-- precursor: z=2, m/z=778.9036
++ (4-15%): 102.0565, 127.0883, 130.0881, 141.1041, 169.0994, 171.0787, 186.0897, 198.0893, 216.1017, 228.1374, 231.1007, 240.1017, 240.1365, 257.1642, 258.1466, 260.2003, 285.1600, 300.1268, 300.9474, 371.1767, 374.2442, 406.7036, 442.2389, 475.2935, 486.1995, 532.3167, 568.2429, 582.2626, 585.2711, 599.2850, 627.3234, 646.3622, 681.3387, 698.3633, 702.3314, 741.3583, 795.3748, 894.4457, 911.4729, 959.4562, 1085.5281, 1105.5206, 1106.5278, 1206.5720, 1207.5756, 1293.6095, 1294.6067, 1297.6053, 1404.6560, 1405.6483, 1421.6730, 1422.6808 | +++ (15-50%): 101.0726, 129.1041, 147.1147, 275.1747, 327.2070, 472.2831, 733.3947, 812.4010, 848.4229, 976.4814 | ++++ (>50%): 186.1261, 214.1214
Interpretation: KIDQAALDDDPDLK (highly likely)
Modified residues: none
Molecular formula: C66H109N17O26
Calculated monoisotopic mass: 1555.7730 Da
Error: +12.6 ppm
Observed mass: 1555.793 Da
What each peak is: 101.07 is immonium Q, 129.10 is y1-H2O, 130.09 is y1-NH3, 147.11 is y1, 260.20 is y2, 472.28 is y4, 1085.53 is b10, 1297.61 is b12
Apparently also in the isolation window: NVLDGQNAVQSTEQDSNGTVQK (3+), giving 214.12 is b2, 275.17 is y2, 327.21 is b3, 374.24 is y3, 442.24 is b4, 475.29 is y4, 532.32 is y5, 646.36 is y6, 733.39 is y7, 741.36 is b7, 812.40 is b8, 848.42 is y8, 911.47 is b9, 976.48 is y9, 1105.52 is y10, 1206.57 is y11, 1293.61 is y12, 1421.67 is y13

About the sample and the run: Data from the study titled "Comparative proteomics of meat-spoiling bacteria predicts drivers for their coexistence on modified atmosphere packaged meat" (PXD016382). Sample conditions: material: bacterial cells; medium: meat simulation medium; time: exponential growth phase. Protein digestion was performed with trypsin. Acquired on Q Exactive HF-X with HCD.